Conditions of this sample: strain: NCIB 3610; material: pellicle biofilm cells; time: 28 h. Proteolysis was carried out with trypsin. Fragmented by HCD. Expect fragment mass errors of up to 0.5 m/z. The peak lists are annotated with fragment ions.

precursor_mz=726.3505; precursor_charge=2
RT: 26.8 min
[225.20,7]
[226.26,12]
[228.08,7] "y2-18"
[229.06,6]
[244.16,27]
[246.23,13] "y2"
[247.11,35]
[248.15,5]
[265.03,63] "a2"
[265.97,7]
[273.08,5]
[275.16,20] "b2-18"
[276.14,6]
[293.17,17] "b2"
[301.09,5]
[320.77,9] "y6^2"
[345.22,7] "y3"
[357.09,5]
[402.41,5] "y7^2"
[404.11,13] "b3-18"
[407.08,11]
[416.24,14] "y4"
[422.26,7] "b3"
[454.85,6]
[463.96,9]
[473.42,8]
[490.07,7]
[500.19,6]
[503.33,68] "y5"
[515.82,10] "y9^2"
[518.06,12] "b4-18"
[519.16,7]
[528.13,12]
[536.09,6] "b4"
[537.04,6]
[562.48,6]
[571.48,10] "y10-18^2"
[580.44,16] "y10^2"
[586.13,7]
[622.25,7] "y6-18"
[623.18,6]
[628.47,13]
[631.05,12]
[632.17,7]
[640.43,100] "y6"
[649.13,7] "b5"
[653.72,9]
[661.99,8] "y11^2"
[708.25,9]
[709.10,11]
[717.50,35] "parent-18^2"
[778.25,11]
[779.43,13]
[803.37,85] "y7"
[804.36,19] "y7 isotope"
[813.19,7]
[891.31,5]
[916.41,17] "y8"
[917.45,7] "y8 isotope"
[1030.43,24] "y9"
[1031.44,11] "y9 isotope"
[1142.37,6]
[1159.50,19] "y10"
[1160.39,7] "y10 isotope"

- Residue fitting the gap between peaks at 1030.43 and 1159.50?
  Gap of 129.07 observed, consistent with residue mass 129.04 for glutamate (E).

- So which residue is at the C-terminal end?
  Arginine (R).

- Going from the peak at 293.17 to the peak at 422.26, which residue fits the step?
  A gap of 129.09 fits glutamate (E), residue mass 129.04.

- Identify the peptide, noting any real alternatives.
  EYENLYHSAVAR (very high, 99%)

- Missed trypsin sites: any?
  There are none.

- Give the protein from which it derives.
  DNA topoisomerase 3 (topB, P96583), residues 152 to 163.

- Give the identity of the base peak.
  The ion observed at m/z 640.43 is y6. It represents the last 6 residues (HSAVAR), charge 1+.

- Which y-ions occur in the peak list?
  y2, y3, y4, y5, y6, y7, y8, y9, y10 and y11.